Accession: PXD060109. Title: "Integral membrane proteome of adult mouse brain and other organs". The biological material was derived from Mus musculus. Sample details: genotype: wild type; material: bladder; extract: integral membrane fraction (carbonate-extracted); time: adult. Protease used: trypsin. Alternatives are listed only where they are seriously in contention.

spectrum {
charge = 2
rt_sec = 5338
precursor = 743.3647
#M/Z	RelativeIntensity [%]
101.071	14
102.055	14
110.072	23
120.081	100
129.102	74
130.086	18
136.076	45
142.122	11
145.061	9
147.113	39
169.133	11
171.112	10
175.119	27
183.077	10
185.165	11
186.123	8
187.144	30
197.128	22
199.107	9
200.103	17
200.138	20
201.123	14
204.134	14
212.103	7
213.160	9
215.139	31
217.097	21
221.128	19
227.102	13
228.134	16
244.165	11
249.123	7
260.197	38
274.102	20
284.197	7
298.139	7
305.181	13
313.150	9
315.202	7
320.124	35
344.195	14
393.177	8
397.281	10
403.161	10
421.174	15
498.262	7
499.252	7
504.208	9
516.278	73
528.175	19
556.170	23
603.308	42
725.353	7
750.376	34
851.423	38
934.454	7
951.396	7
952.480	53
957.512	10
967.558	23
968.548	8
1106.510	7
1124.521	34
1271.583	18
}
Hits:
1. LTFD[Carbamidomethyl]TTFSPNTGK 0.90
Chemical formula: C66H100N16O23
Precursor error: +0.1 ppm
Source protein: Non-selective voltage-gated ion channel VDAC2 (Vdac2, Q60930)
Protein positions: 109-121
Protein's organism: Mus musculus
Precursor neutral mass: 1484.715 Da
Order taken from the database: L1-T2, P9-N10
Fragment annotation: 120.081 = F immonium, 129.102 = y1-H2O, 130.086 = y1-NH3, 147.113 = y1, 186.123 = y2-H2O, 187.144 = a2, 197.128 = b2-H2O, 204.134 = y2, 212.103 = internal PN, 215.139 = b2, 221.128 = internal TF-CO, 249.123 = internal TF, 274.102 = internal D[Carbamidomethyl]T, 305.181 = y3, 313.150 = internal PNT, 320.124 = internal FD[Carbamidomethyl], 344.195 = b3-H2O, 403.161 = internal TFD[Carbamidomethyl]-H2O, 421.174 = internal TFD[Carbamidomethyl], 498.262 = y5-H2O, 499.252 = y5-NH3, 516.278 = y5, 603.308 = y6, 750.376 = y7, 851.423 = y8, 934.454 = y9-H2O, 952.480 = y9, 1106.510 = y10-H2O, 1124.521 = y10, 1271.583 = y11